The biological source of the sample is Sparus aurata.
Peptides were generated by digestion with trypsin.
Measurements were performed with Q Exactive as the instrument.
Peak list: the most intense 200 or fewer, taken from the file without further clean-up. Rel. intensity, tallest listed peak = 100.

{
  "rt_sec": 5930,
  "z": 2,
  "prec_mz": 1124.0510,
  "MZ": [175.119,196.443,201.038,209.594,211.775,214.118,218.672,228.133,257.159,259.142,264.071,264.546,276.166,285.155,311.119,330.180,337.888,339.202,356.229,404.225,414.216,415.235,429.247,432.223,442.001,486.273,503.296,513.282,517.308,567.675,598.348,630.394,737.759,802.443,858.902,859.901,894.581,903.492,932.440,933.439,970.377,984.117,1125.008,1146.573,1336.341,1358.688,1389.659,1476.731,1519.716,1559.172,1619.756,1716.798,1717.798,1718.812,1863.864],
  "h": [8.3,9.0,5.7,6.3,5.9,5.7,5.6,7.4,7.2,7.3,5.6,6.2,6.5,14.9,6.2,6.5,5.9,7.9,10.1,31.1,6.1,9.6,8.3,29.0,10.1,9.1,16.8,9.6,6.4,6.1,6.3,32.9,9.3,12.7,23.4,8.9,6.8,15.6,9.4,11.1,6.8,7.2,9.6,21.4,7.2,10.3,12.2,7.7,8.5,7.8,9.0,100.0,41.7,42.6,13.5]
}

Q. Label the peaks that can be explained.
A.
1716.80  y15
1718.81  y15+2i
1717.80  y15+i
630.39  y5
404.23  y3
858.90  y15^2
1146.57  y10
903.49  y8
285.16  internal-GVGA
1863.86  y16
802.44  y7
1389.66  y12
513.28  b6-18
932.44  y16^2
1619.76  y14
175.12  y1
228.13  internal-VGA
259.14  y2-17
276.17  y2
517.31  y4
214.12  internal-GVG

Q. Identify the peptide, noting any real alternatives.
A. VGVGAFPTEQDNETGDLLQTR (confident)

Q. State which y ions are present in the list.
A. y1, y2, y3, y4, y5, y7, y8, y10, y12, y14, y15 and y16.

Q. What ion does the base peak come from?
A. At m/z 1716.798 the ion is y15, which denotes the last 15 residues (PTEQDNETGDLLQTR), charge 1+.

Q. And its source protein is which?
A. Adenylosuccinate synthetase (adssl, A0A671TPA6), residues 326 to 346.

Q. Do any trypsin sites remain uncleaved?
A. Missed sites: 0.